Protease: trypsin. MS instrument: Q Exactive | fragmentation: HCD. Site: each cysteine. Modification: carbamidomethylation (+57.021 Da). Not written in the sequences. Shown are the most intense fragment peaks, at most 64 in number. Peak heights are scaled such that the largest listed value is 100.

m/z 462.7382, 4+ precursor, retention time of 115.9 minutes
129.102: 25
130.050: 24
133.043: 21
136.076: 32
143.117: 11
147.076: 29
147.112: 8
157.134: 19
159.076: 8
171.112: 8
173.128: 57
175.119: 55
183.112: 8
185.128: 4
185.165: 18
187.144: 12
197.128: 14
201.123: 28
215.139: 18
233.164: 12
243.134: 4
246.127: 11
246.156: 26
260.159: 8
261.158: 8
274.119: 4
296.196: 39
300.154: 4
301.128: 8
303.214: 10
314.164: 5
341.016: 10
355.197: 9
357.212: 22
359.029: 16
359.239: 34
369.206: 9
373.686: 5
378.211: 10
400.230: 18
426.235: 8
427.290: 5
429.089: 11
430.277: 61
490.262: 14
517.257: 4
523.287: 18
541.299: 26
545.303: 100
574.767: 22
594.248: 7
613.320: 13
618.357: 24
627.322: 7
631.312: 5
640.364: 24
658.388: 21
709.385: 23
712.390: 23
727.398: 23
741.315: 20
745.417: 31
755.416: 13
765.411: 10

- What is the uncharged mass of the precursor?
  Neutral mass = 4 × (m/z − 1.00728) = 1846.924 Da.

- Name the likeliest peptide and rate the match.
  LTVICLDDYHSLDRK (prob. 0.99)

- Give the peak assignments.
  y1 +K at 147.112; y2 +R at 303.214; y5 +SLD at 618.357; y6 +H at 755.416; y6^2+ at 378.211; y8^2+ +DY at 517.257; y9^2+ +D at 574.767; y10^2+ +L at 631.312; b2 +LT at 215.139; b4 +VI at 427.290; y1-18 at 129.102; y3-18 at 400.230; y6-18^2+ at 369.206; b2-18 at 197.128; b3-18 at 296.196; a2 at 187.144; imm. C(cam) at 133.043; imm. Y at 136.076